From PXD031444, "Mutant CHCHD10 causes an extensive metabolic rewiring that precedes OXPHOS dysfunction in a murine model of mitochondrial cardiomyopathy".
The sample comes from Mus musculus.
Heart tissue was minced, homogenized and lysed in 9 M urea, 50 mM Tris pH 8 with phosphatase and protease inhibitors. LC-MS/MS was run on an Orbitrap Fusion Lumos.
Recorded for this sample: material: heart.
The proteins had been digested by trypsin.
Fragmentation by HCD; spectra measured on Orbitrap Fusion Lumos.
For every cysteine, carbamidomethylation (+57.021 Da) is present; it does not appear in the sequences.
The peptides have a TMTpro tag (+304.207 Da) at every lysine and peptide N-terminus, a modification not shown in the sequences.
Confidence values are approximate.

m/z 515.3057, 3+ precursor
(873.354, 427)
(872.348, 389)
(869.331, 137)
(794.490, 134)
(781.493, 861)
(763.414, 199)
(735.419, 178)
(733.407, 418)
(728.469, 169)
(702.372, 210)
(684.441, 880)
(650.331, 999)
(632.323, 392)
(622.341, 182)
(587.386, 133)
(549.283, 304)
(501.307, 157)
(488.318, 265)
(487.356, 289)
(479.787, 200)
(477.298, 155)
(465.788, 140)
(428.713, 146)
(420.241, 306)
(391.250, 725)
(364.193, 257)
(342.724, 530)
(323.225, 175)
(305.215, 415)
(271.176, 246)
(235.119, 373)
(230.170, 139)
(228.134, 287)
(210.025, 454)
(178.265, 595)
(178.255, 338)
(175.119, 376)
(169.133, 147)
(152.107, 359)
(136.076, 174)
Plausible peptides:
1) DETIPPVSLLR (very strong)
PTMs: only the fixed ones; Monoisotopic mass: 1542.8942 Da; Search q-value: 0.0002; From protein: Acyl-coenzyme A thioesterase 2, mitochondrial (Acot2, Q9QYR9); Precursor neutral mass: 1542.895 Da
Peak identities:
ion	m/z
y1+	175.119
y2-NH3+	271.176
cleaved tag	305.215
y6++	342.724
y7++	391.250
b1+	420.241
y4+	488.318
b2+	549.283
y5+	587.386
a3+	622.341
b3-H2O+	632.323
b3+	650.331
y6+	684.441
a4+	735.419
b4+	763.414
y7+	781.493